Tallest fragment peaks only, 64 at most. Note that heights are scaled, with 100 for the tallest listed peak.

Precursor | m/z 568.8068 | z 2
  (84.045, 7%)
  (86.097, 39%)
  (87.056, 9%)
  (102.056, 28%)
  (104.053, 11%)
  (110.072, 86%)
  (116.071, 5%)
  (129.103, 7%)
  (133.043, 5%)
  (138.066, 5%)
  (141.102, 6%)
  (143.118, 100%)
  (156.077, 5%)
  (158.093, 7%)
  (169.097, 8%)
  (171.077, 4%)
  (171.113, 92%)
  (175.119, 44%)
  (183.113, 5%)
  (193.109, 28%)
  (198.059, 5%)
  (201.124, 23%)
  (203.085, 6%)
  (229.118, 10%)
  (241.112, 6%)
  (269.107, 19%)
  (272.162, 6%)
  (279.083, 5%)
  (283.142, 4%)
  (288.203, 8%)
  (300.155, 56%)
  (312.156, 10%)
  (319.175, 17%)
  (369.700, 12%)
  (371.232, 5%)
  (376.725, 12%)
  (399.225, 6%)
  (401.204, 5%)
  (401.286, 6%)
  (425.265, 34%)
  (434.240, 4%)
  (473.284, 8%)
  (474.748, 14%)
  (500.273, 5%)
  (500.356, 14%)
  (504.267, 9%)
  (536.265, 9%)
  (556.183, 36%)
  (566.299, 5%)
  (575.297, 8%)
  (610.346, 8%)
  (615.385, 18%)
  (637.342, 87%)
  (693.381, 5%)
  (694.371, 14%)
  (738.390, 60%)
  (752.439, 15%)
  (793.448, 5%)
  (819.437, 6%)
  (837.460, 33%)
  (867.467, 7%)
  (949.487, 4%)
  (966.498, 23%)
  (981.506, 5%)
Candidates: {"GLEVTPDHIR": "99%"}
PTMs: none
Molecular formula: C49H81N15O16
Share of listed intensity explained: 70%
Backbone bonds with an ion: 7 of 9
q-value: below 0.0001
Protein match: Sulfatase (Pden_2286, A1B4D3)
Taxon: Paracoccus denitrificans
Measured neutral mass: 1135.599 Da
Order taken from the database: G1-L2, P6-D7
Fragment assignments:
  (84.045, 7%) (E-H2O immonium)
  (86.097, 39%) (L/I immonium)
  (87.056, 9%) (n/a)
  (102.056, 28%) (E immonium)
  (104.053, 11%) (n/a)
  (110.072, 86%) (H immonium)
  (116.071, 5%) (n/a)
  (129.103, 7%) (n/a)
  (133.043, 5%) (n/a)
  (138.066, 5%) (n/a)
  (141.102, 6%) (n/a)
  (143.118, 100%) (a2)
  (156.077, 5%) (n/a)
  (158.093, 7%) (y1-NH3)
  (169.097, 8%) (n/a)
  (171.077, 4%) (n/a)
  (171.113, 92%) (b2)
  (175.119, 44%) (y1)
  (183.113, 5%) (internal-VT-H2O)
  (193.109, 28%) (n/a)
  (198.059, 5%) (n/a)
  (201.124, 23%) (internal-VT)
  (203.085, 6%) (n/a)
  (229.118, 10%) (internal-EV)
  (241.112, 6%) (n/a)
  (269.107, 19%) (n/a)
  (272.162, 6%) (a3)
  (279.083, 5%) (n/a)
  (283.142, 4%) (n/a)
  (288.203, 8%) (y2)
  (300.155, 56%) (b3)
  (312.156, 10%) (n/a)
  (319.175, 17%) (y5²⁺)
  (369.700, 12%) (y6²⁺)
  (371.232, 5%) (a4)
  (376.725, 12%) (n/a)
  (399.225, 6%) (b4)
  (401.204, 5%) (n/a)
  (401.286, 6%) (n/a)
  (425.265, 34%) (y3)
  (434.240, 4%) (n/a)
  (473.284, 8%) (n/a)
  (474.748, 14%) (y8-H2O²⁺)
  (500.273, 5%) (b5)
  (500.356, 14%) (n/a)
  (504.267, 9%) (n/a)
  (536.265, 9%) (n/a)
  (556.183, 36%) (n/a)
  (566.299, 5%) (n/a)
  (575.297, 8%) (n/a)
  (610.346, 8%) (n/a)
  (615.385, 18%) (n/a)
  (637.342, 87%) (y5)
  (693.381, 5%) (n/a)
  (694.371, 14%) (n/a)
  (738.390, 60%) (y6)
  (752.439, 15%) (n/a)
  (793.448, 5%) (n/a)
  (819.437, 6%) (n/a)
  (837.460, 33%) (y7)
  (867.467, 7%) (n/a)
  (949.487, 4%) (n/a)
  (966.498, 23%) (y8)
  (981.506, 5%) (n/a)

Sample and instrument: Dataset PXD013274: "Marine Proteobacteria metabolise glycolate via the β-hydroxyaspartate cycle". Origin (species): Paracoccus denitrificans PD1222. Recorded for this sample: strain: PD1222; material: cells; time: mid-exponential phase; extract: SDS lysate, tryptic peptides (SP3). Digested with trypsin. Measurements were performed with Q Exactive as the instrument.